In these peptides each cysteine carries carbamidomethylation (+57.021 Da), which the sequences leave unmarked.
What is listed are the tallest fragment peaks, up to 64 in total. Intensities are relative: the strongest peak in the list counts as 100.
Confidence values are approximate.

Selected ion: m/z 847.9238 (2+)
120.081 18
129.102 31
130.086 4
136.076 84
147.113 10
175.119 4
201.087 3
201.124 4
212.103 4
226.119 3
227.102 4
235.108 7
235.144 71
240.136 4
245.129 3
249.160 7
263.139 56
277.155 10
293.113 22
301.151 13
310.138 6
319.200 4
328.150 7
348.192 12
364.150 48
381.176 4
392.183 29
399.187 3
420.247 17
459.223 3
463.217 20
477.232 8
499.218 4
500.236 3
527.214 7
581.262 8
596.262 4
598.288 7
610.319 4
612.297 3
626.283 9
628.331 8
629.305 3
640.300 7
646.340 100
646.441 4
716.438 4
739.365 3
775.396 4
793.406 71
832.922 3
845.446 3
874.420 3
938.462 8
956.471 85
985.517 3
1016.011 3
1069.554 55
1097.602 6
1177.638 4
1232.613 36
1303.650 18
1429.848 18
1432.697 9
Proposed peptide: VYEAYLYFPETATK (strong, 90%)
Formula: C82H115N15O24
Calculated monoisotopic mass: 1693.8239 Da
Interpreted peaks:
* 120.081 = Imm-F
* 129.102 = y1-H2O
* 130.086 = y1-NH3
* 136.076 = Imm-Y
* 147.113 = y1
* 201.087 = int. EA
* 227.102 = int. PE
* 235.108 = int. AY
* 235.144 = a2
* 245.129 = b2-H2O
* 249.160 = int. YL-CO
* 263.139 = b2
* 277.155 = int. YL
* 293.113 = int. YE
* 310.138 = int. PET-H2O
* 319.200 = y3
* 328.150 = int. PET
* 348.192 = int. AYL
* 364.150 = int. YEA
* 392.183 = b3
* 399.187 = int. PETA
* 420.247 = y4
* 463.217 = b4
* 477.232 = int. EAYL
* 500.236 = int. PETAT
* 527.214 = int. YEAY
* 598.288 = a5
* 626.283 = b5
* 628.331 = y6-H2O
* 629.305 = y6-NH3
* 646.340 = y6
* 739.365 = b6
* 775.396 = y7-H2O
* 793.406 = y7
* 938.462 = y8-H2O
* 956.471 = y8
* 1069.554 = y9
* 1232.613 = y10
* 1303.650 = y11
* 1432.697 = y12

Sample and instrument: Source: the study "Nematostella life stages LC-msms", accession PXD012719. The analysed material came from Nematostella vectensis. The peptides come from proteins digested with trypsin. Instrument for these spectra: Q Exactive. Multiply charged fragments may be listed at their singly charged m/z, since the data were charge-deconvoluted.